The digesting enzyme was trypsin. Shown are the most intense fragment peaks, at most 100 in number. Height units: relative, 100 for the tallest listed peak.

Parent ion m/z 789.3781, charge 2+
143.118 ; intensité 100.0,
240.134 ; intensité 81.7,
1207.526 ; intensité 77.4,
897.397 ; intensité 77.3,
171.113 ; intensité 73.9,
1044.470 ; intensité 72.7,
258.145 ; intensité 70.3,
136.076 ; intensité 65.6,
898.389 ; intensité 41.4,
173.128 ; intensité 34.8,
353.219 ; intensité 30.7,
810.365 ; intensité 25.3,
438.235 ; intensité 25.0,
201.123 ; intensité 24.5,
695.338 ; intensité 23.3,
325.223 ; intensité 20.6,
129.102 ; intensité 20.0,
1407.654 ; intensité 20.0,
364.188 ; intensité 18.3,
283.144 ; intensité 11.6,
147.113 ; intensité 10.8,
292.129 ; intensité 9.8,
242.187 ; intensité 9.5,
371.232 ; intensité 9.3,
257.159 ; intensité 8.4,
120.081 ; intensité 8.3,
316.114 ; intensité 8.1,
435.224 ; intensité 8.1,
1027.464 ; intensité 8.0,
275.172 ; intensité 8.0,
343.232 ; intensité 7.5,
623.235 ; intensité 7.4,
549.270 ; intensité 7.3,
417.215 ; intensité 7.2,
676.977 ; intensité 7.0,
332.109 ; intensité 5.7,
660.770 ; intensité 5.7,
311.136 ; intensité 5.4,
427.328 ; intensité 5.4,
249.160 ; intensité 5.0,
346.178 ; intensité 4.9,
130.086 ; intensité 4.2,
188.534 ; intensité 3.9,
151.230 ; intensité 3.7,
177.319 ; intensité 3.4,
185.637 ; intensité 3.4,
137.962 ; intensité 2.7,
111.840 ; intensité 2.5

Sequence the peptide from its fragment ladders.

For precursor m/z 789.3781 and charge 2+: neutral mass 1576.742 Da.

For the y series, read from the C-terminus and start from water plus a proton (19.018):
y1 147.113: +128.095 = K
y2 275.172: +128.059 = Q
y3 438.235: +163.063 = Y
y5 695.338: +257.103 = tentatively A + W, or C(+57.02) + P, or E + Q, order unknown
y6 810.365: +115.027 = D
y7 897.397: +87.032 = S
y8 1044.470: +147.073 = F
y9 1207.526: +163.056 = Y
y11 1407.654: +200.128 = tentatively L/I + S, or T + V, order unknown
Remaining mass between the last y ion and MH+: 170.09 = tentatively A + V, or G + L/I, order unknown

b ladder from the N-terminus, baseline proton = 1.007:
b2 171.113: +170.106 = tentatively A + V, or G + L/I, order unknown
b3 258.145: +87.032 = S
b4 371.232: +113.087 = L/I

Putting the steps together: [170.106]SLYFSD[257.103]YQK. This is not a full sequence. Leu and Ile weigh the same, so both are written L.

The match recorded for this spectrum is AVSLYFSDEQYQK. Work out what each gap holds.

- AV: calculated 170.106, observed 170.106
- EQ: calculated 257.101, observed 257.103
Calculated mass 1576.741 Da; observed 1576.742 Da.

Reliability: 99%
Ions assigned: {"immonium F": 120.081, "y1-H2O": 129.102, "y1-NH3": 130.086, "immonium Y": 136.076, "a2": 143.118, "y1": 147.113, "b2": 171.113, "SL-CO internal": 173.128, "SL internal": 201.123, "b3-H2O": 240.134, "y2-H2O": 257.159, "b3": 258.145, "y2": 275.172, "QY internal": 292.129, "SDE internal": 332.109, "a4": 343.232, "SLY-H2O internal": 346.178, "b4-H2O": 353.219, "SLY internal": 364.188, "b4": 371.232, "y3": 438.235, "y4-NH3": 549.270, "y5": 695.338, "y6": 810.365, "y7": 897.397, "y8": 1044.470, "y9": 1207.526, "y11": 1407.654}